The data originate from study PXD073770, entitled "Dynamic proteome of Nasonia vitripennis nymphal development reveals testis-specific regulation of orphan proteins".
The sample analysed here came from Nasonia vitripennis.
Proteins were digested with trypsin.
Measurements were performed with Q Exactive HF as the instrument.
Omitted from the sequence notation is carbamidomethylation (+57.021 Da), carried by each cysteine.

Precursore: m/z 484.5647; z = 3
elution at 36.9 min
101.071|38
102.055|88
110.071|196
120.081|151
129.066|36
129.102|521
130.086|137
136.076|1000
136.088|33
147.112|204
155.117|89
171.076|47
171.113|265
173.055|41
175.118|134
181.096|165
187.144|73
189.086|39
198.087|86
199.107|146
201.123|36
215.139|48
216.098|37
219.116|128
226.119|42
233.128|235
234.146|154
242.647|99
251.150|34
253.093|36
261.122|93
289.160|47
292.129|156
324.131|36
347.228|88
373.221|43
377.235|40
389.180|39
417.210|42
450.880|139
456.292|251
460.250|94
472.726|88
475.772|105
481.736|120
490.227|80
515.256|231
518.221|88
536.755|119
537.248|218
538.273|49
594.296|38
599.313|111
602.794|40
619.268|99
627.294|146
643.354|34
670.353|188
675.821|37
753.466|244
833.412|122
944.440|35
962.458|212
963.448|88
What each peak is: 147.11 y(1) +K, 234.15 y(2) +S, 347.23 y(3) +L, 242.65 y(4)(2+) +H, 599.31 y(5) +D, 670.35 y(6) +A, 833.41 y(7) +Y, 417.21 y(7)(2+), 962.46 y(8) +E, 481.74 y(8)(2+), 627.29 y(10)(2+) +YQ, 675.82 y(11)(2+) +P, 450.88 y(11)(3+), 199.11 b(2) +TP, 490.23 b(4) +YQ, 619.27 b(5) +E, 129.10 y(1)-H2O, 130.09 y(1)-NH3, 944.44 y(8)-H2O, 472.73 y(8)-H2O(2+), 536.76 y(9)-H2O(2+), 537.25 y(9)-NH3(2+), 181.10 b(2)-H2O, 171.11 a(2), 201.12 internal LS, 233.13 internal PY-CO, 251.15 internal HL, 253.09 internal DH, 261.12 internal PY, 292.13 internal YQ, 324.13 internal ADH, 389.18 internal PYQ, 518.22 internal PYQE, 101.07 immonium Q, 102.06 immonium E, 110.07 immonium H, 136.08 immonium Y
Proposed peptides:
#1 TPYQEYADHLSK | 0.99
Modifications: none | Elemental formula: C65H94N16O22 | Intensity explained: 71% | From protein: Small ribosomal subunit protein uS5 (100115790, A0A7M7G622) | Residues: 253-264 | Protein's organism: Nasonia vitripennis | Observed mass: 1450.672 Da | Residues whose order the peaks leave open: Y3-Q4